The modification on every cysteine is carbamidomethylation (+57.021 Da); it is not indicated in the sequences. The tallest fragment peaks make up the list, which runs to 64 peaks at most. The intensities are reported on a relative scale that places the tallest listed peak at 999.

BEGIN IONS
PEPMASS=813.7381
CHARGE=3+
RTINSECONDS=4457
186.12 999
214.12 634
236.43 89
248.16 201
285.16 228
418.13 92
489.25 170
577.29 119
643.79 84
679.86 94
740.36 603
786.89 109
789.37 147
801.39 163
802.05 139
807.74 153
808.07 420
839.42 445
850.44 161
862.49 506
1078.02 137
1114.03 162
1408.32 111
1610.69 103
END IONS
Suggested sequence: NVAPRPLNPSNSESHVYNNTTK
How sure: 0.90
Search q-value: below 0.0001
From protein: Aldehyde dehydrogenase domain-containing protein (TRIADDRAFT_23891, B3RW19)
Neutral mass: 2438.192 Da
Order taken from the database: N1-V2, P4-N8, P9-H15, N18-T20, T21-K22
Assignments:
186.12	a2
214.12	b2
248.16	y2
285.16	b3
577.29	y5
740.36	y6
789.37	y14(2+)
807.74	precursor-H2O(3+)
808.07	precursor-NH3(3+)
839.42	y7
850.44	b16(2+)
862.49	b8
1078.02	y19(2+)

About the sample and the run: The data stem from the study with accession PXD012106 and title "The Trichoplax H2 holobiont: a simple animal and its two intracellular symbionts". In terms of species, the sample is from Trichoplax sp. H2. Sample details: material: whole animals. The peptides result from digestion with trypsin. MS/MS on Q Exactive, fragmentation by HCD.